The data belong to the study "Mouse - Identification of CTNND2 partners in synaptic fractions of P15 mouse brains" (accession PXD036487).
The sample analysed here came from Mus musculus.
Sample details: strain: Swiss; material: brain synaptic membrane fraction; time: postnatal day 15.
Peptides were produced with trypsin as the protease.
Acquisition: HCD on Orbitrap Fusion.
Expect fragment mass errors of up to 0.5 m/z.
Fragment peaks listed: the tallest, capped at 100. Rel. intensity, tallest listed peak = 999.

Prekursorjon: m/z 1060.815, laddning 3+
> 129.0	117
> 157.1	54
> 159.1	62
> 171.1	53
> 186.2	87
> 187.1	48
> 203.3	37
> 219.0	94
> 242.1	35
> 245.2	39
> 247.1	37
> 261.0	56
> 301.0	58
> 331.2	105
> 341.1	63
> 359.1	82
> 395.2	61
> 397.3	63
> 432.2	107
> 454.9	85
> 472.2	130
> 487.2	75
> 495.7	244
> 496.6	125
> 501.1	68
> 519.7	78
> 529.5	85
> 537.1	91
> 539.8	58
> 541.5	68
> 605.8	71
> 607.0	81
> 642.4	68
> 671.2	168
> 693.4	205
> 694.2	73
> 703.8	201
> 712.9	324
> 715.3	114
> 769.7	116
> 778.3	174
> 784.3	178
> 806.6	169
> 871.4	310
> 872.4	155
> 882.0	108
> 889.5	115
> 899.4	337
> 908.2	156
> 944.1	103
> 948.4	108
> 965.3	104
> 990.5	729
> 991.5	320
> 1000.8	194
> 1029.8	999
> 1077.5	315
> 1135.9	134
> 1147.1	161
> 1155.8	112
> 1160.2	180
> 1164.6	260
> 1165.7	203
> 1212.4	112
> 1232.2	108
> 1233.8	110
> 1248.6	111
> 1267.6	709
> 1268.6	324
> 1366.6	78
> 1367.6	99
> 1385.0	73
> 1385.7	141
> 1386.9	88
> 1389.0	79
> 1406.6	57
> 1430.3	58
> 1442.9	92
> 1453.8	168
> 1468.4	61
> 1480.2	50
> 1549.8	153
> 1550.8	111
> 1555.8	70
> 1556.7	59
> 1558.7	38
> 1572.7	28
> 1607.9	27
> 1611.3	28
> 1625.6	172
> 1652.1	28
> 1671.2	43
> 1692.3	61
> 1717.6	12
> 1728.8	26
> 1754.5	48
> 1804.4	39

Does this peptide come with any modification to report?
No, none to report.

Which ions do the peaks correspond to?
129.0 = y1-H2O, 219.0 = a2, 247.1 = b2, 331.2 = y3, 432.2 = y4, 495.7 = y10(2+), 671.2 = b6, 693.4 = y7, 694.2 = y7 iso1, 712.9 = b14-H2O(2+), 778.3 = b15(2+), 784.3 = b7, 871.4 = b8, 872.4 = b8 iso1, 889.5 = y19-H2O(2+), 899.4 = b18-H2O(2+) or b18-NH3(2+), 908.2 = b18(2+), 948.4 = b19-H2O(2+), 990.5 = y10, 991.5 = y10 iso1, 1077.5 = y11, 1155.8 = y24(2+), 1164.6 = y12, 1165.7 = y12 iso1, 1267.6 = y13, 1268.6 = y13 iso1, 1366.6 = y14, 1367.6 = b13-H2O, 1453.8 = y15, 1555.8 = b15, 1556.7 = b15 iso1, 1625.6 = y17

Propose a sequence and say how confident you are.
  DMSSLHISPNSDTGLGDSVCSSPSISSSTSPK (99%)